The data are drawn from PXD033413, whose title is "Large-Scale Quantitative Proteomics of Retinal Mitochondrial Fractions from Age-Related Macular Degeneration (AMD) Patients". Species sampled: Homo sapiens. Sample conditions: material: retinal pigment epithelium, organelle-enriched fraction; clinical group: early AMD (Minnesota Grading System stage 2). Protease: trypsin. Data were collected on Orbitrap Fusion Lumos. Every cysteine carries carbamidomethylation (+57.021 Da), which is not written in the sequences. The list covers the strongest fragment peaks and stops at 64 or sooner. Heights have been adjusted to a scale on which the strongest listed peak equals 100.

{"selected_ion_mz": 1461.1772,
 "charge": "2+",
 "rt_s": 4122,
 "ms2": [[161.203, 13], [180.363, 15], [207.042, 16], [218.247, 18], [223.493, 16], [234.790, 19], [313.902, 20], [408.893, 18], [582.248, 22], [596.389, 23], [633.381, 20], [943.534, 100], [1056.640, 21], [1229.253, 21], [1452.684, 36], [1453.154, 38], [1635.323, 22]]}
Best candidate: NCGHIFCNTCSSNELALPSYPKPVR [0.60]
Ions assigned:
582.248	b5
596.389	y5
943.534	y8
1056.640	y9
1452.684	p-NH3^2